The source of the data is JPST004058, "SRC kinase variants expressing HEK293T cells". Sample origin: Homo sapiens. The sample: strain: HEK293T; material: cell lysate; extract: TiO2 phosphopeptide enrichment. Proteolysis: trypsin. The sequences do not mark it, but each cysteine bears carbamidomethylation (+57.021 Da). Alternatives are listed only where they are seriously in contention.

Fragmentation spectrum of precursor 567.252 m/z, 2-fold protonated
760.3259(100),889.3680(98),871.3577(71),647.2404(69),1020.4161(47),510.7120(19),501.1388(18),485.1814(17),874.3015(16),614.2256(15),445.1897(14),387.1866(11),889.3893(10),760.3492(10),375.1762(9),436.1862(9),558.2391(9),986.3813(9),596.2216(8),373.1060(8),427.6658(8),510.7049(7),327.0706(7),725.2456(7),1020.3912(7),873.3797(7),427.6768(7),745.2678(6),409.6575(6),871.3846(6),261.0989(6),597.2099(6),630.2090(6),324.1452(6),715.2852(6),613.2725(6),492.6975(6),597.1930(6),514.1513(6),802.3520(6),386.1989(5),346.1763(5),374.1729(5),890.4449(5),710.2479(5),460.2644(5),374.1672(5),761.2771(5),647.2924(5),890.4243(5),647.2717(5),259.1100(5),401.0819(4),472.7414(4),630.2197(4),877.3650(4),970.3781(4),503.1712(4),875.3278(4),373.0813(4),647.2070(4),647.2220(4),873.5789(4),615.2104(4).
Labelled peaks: 647.2404 (y4), 760.3259 (y5), 889.3680 (y6), 445.1897 (y6++), 1020.4161 (y7), 510.7120 (y7++), 374.1729 (b3), 386.1989 (y3-H2O), 387.1866 (y3-NH3), 630.2197 (y4-NH3), 871.3577 (y6-H2O), 436.1862 (y6-H2O++), 346.1763 (a3), 558.2391 (precursor-H2O++), 485.1814 (int IY(ph)Q), 501.1388 (int Y(ph)QE)
Candidates:
  LMEIY(ph)QEK (high)
Mods: phosphorylation on Y5
Elemental formula: C47H77N10O18PS
Calculated monoisotopic mass: 1132.4876 Da
Protein: Stalled ribosome sensor GCN1 (GCN1, Q92616)
Organism: Homo sapiens